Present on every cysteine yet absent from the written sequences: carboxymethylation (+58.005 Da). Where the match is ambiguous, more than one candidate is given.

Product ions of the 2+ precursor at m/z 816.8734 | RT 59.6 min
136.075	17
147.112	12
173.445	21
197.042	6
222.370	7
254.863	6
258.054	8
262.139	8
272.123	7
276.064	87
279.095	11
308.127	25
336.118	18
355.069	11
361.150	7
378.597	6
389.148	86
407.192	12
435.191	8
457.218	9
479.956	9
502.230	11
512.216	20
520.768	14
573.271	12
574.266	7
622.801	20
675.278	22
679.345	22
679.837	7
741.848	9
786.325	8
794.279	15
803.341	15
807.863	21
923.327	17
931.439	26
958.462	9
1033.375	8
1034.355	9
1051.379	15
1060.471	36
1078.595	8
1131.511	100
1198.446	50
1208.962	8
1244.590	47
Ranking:
  CNLLAEKQYGFCK, probability 0.99
Modified residues: only the fixed ones; Chemical formula: C71H109N17O23S2; Calculated monoisotopic mass: 1631.7324 Da; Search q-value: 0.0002; Stretches of unproven order: C1-N2, G10-F11
Matched peaks:
Imm-Y: 136.075
y1: 147.112
b2-H2O: 258.054
b2: 276.064
y2: 308.127
a3: 361.150
b3: 389.148
b7-NH3^2+: 407.192
b4: 502.230
y4: 512.216
b5: 573.271
y10^2+: 622.801
y5: 675.278
y11^2+: 679.345
y6: 803.341
p-H2O^2+: 807.863
y7: 931.439
b8: 958.462
y8: 1060.471
y9: 1131.511
y10: 1244.590

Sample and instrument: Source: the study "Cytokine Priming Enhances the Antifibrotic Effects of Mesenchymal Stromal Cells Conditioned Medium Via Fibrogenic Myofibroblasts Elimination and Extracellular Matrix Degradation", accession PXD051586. Organism(s): Homo sapiens. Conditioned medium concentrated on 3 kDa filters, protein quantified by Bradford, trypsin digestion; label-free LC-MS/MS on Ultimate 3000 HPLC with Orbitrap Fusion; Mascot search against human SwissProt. The sample: strain: adipose-derived mesenchymal stromal cells; material: conditioned medium; treatment: none (resting); extract: proteins retained on 3 kDa filter. Protease: trypsin. Analysis was carried out on Orbitrap Fusion.